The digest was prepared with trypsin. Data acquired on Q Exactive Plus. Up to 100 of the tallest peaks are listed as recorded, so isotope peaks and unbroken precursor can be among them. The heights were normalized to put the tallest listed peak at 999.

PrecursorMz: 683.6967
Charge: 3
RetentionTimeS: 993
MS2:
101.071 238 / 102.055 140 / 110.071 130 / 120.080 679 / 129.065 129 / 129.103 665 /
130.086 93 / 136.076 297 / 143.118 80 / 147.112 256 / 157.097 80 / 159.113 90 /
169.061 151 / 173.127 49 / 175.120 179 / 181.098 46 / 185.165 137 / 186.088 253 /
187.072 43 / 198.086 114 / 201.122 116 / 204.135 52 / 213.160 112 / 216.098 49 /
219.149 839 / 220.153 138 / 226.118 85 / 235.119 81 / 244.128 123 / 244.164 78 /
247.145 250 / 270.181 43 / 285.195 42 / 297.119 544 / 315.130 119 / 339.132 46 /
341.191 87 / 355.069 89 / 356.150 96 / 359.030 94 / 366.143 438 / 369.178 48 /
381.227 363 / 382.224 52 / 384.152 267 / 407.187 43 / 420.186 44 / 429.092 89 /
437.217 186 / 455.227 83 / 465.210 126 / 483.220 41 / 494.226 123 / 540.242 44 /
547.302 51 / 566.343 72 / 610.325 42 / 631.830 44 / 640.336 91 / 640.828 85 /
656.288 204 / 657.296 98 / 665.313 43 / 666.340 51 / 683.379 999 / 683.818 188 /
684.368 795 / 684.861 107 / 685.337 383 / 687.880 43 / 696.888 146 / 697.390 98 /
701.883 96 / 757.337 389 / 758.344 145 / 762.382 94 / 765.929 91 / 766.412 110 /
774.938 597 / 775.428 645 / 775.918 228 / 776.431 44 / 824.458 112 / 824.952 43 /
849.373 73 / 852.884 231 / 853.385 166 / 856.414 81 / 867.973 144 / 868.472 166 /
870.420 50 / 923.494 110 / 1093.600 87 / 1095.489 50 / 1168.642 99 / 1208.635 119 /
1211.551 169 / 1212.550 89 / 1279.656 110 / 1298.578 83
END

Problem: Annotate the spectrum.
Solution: 147.112 y1; 381.227 y3; 566.343 y5; 923.494 y8; 1093.600 y10; 547.302 y10++; 1208.635 y11; 1279.656 y12; 640.336 y12++; 696.888 y13++; 774.938 y15++; 824.458 y16++; 867.973 y17++; 187.072 b2; 315.130 b3; 685.337 b14++; 129.103 y1-H2O; 130.086 y1-NH3; 631.830 y12-NH3++; 687.880 y13-H2O++; 765.929 y15-H2O++; 766.412 y15-NH3++; 169.061 b2-H2O; 297.119 b3-H2O; 384.152 b4-H2O; 483.220 b5-H2O; 540.242 b6-H2O; 762.382 b16-NH3++; 102.055 a1; 226.118 int(SVG-H2O); 244.128 int(SVG); 270.181 int(GVI); 101.071 imm. Q; 110.071 imm. H; 697.390 y13++ iso1; 824.952 y16++ iso1; 868.472 y17++ iso1

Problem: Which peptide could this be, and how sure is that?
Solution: EGQSVGVIADGIDKNGKPHK [0.99]

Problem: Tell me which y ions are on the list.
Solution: y1, y3, y5, y8, y10, y11, y12, y13, y15, y16 and y17.

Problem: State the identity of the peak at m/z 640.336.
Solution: m/z 640.336 = y12++; the last 12 residues (ADGIDKNGKPHK), charge 2+.